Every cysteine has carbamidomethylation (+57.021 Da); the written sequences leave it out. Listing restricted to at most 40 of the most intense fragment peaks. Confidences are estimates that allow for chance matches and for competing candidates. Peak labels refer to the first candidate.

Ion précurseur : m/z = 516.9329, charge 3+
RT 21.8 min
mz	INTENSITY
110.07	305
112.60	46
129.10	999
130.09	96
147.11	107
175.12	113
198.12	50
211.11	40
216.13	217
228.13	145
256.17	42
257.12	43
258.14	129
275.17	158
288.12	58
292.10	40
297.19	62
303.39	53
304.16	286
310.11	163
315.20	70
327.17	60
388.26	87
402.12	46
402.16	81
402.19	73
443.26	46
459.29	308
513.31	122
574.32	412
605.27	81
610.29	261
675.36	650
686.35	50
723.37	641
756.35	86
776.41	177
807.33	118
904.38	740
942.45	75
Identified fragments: 129.10 [y1-H2O], 130.09 [y1-NH3], 147.11 [y1], 198.12 [b2-H2O], 216.13 [b2], 258.14 [y2-NH3], 275.17 [y2], 288.12 [int. TDA], 297.19 [b3-H2O], 315.20 [b3], 388.26 [y3], 443.26 [b4], 459.29 [y4], 574.32 [y5], 675.36 [y6], 686.35 [b6], 756.35 [b7-NH3], 776.41 [y7]
Peptide: SKVQQDSTTDALQK
Confidence in the match: 99%
Monoisotopic mass: 1547.7791 Da | Precursor mass error: -1.4 ppm | Bond coverage: 11 of 13 | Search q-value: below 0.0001 | Observed mass: 1547.777 Da

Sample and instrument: The sample was obtained from Schistosoma mansoni. Recorded for this sample: material: esophageal fragment of adult worm; time: adult, 45 days after mouse infection. Protease: trypsin. Acquisition was done on Q Exactive HF.